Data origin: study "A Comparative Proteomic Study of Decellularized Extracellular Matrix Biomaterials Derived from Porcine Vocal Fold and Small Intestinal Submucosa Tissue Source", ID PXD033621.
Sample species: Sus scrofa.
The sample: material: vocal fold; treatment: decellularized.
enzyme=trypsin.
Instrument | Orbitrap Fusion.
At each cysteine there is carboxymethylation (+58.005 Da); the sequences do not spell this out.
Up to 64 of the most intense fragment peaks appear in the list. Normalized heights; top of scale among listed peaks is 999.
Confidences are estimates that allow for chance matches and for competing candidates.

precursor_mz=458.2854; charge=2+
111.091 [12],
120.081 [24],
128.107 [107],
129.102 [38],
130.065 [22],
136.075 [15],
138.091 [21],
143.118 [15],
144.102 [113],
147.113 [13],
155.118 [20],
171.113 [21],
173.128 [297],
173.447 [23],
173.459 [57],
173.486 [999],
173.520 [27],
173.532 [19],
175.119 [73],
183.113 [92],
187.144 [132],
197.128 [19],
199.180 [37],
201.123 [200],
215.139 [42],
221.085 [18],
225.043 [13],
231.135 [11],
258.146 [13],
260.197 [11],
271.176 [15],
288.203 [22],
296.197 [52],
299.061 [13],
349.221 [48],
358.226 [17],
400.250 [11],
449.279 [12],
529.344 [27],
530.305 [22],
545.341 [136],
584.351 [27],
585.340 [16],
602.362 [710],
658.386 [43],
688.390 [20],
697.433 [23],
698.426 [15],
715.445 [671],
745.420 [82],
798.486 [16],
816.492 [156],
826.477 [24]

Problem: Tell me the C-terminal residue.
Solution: It is arginine (R).

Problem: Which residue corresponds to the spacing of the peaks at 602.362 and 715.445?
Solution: The gap equals 113.083 and corresponds to leucine or isoleucine (L/I), which has a residue mass of 113.084.

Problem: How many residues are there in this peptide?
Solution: It contains 9 residues.

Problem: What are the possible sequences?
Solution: VTLGSGLLR [99%]

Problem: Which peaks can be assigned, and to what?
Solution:
143.118  LG-CO internal
171.113  LG internal
173.128  a2
175.119  y1
183.113  b2-H2O
187.144  TL-CO internal
197.128  TL-H2O internal
201.123  b2
215.139  TL internal
258.146  LGS internal
271.176  y2-NH3
288.203  y2
296.197  b3-H2O
349.221  y7-H2O(2+)
358.226  y7(2+)
449.279  precursor-H2O(2+)
545.341  y5
584.351  y6-H2O
585.340  y6-NH3
602.362  y6
697.433  y7-H2O
698.426  y7-NH3
715.445  y7
798.486  y8-H2O
816.492  y8

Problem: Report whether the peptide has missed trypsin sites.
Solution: No site was missed.